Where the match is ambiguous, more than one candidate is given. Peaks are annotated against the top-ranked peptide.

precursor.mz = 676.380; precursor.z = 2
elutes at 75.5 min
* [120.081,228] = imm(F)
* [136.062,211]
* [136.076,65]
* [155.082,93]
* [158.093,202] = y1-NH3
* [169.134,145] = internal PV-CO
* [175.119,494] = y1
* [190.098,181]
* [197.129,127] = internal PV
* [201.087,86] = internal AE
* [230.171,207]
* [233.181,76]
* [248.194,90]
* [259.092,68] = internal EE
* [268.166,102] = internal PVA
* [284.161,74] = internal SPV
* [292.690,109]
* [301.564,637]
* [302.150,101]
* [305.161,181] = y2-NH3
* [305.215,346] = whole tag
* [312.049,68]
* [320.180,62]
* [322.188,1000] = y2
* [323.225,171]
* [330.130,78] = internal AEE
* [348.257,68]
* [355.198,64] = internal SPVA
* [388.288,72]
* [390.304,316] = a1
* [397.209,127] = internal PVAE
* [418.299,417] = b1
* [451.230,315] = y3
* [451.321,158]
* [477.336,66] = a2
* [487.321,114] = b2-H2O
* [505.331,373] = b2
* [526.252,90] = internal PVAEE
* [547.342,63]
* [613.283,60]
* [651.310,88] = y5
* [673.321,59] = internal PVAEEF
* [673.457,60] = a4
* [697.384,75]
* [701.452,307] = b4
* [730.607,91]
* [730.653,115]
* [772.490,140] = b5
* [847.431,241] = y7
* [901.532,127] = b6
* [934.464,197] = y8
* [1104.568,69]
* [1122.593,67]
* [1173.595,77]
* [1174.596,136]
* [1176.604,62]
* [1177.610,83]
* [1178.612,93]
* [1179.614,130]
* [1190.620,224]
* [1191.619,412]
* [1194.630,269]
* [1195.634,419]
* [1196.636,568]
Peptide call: (tmtpro)-LSPVAEEFR, probability 0.99
Modified residues: a TMTpro tag on the N-terminus
Molecular formula: C55[13C]7H99N13[15N]2O18
Monoisotopic mass: 1350.7468 Da
Bond coverage: 7 of 8
From protein: Apolipoprotein A-I (Apoa1, Q00623)
Taxon: Mus musculus
Precursor neutral mass: 1350.745 Da
Order not shown by the fragments: P3-V4

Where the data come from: The sample originates from Mus musculus. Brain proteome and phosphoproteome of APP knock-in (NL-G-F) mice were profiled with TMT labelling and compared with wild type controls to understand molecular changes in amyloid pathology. Experimental condition: material: brain. The enzyme used for digestion was trypsin. The fragmentation method was HCD, and the measurements were made on Q Exactive HF.